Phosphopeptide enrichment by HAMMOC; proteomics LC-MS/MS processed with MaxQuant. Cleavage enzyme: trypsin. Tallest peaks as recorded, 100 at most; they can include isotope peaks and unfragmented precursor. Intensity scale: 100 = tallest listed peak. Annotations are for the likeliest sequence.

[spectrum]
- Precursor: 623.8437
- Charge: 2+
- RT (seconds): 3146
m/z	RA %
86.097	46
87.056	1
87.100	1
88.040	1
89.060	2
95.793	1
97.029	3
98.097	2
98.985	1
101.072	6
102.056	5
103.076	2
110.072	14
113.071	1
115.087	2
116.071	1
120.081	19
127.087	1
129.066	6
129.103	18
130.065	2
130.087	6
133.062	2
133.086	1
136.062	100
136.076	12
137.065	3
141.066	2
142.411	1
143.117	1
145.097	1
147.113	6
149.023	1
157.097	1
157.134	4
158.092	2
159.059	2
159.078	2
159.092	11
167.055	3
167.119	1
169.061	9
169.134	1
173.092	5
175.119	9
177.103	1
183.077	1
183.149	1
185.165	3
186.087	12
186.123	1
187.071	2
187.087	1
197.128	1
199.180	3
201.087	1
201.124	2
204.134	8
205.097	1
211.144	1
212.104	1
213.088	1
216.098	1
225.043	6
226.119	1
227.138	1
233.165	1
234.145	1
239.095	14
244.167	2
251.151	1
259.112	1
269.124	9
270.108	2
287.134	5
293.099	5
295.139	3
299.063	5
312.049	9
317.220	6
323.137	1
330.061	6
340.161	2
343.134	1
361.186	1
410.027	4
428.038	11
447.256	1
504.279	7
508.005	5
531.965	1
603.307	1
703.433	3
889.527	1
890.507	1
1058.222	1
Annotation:
* 86.097 = immonium L/I
* 87.100 = immonium L/I isotope
* 101.072 = immonium Q
* 129.103 = y1-H2O+
* 130.087 = y1-NH3+
* 147.113 = y1+
* 158.092 = a2+
* 159.092 = immonium W
* 169.061 = b2-NH3+
* 186.087 = b2+
* 186.123 = y2-H2O+
* 204.134 = y2+
* 269.124 = b3-H2O+
* 270.108 = b3-NH3+
* 287.134 = b3+
* 317.220 = y3+
* 340.161 = b4-H2O+
* 703.433 = y7+
Interpretation: GQTAWSSVILGK
Estimated confidence: tentative, 50%
Alternatives: GQTAWSSVLLGK (tentative, 50%)
The I/L forms fit the peaks equally well.
Precursor neutral mass: 1245.673 Da